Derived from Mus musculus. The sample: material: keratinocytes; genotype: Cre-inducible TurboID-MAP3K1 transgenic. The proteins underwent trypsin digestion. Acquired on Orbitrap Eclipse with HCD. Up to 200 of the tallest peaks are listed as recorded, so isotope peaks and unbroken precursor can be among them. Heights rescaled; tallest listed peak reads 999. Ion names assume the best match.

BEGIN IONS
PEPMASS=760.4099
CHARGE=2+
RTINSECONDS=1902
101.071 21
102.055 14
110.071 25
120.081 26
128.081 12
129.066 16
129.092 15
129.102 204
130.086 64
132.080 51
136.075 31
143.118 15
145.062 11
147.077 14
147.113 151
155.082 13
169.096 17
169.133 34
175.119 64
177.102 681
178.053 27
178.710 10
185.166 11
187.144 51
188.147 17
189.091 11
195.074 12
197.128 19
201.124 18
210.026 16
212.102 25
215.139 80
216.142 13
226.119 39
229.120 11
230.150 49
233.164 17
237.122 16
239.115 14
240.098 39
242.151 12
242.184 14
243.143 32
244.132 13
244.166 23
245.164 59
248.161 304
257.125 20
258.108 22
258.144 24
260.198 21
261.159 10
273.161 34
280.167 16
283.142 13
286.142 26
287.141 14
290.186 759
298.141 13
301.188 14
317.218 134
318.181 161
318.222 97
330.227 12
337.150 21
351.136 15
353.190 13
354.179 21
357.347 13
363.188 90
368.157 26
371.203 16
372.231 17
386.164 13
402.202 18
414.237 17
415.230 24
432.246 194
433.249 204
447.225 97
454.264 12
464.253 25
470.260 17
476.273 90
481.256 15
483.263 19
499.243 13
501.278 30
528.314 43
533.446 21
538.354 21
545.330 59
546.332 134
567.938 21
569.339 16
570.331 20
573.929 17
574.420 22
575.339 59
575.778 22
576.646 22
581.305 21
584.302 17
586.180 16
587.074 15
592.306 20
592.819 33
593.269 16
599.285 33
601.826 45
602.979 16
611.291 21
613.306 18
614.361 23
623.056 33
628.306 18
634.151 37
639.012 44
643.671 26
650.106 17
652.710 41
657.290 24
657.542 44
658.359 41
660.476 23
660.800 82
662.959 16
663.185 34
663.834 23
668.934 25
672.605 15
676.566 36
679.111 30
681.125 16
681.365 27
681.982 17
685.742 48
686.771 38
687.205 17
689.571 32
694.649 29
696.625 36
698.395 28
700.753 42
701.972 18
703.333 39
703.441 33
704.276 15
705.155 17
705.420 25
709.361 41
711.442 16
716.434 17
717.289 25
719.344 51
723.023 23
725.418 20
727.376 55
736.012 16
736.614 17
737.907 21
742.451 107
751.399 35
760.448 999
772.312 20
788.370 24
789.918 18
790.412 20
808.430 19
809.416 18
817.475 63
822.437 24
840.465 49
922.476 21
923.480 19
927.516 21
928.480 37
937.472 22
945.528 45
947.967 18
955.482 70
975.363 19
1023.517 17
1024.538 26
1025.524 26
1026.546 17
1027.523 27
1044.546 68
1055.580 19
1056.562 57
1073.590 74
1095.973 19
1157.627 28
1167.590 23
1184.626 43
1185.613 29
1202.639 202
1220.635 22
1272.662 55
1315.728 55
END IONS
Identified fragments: 101.07: Q immonium, 102.06: E immonium, 120.08: F immonium, 129.10: y1-H2O+, 130.09: y1-NH3+, 147.11: y1+, 177.10: a1+, 201.12: int. LD-CO, 229.12: int. LD, 230.15: y2-H2O+, 240.10: int. EQ-H2O, 243.14: int. NK, 248.16: y2+, 257.13: int. QQ, 258.11: int. EQ, 290.19: a2+, 318.18: b2+, 363.19: y3+, 368.16: int. EQQ-H2O, 371.20: int. QNK, 386.16: int. EQQ, 447.23: b3+, 476.27: y4+, 575.34: y5+, 592.82: y10-H2O++, 601.83: y10++, 658.36: y11++, 703.33: b5+, 703.44: y6+, 751.40: p-H2O++, 817.48: y7+, 927.52: y8-H2O+, 945.53: y8+, 1026.55: b8-H2O+, 1027.52: b8-NH3+, 1044.55: b8+, 1055.58: y9-H2O+, 1056.56: y9-NH3+, 1073.59: y9+, 1157.63: b9+, 1184.63: y10-H2O+, 1185.61: y10-NH3+, 1202.64: y10+, 1272.66: b10+, 1315.73: y11+
Top hit: [+57.0215]-FLEQQNKVLDTK, probability 85%
Modifications: carbamidomethylation on the N-terminus
Calculated monoisotopic mass: 1518.8042 Da
Explained intensity: 42%
Cleavages seen: 11 of 11
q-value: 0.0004
Order taken from the database: none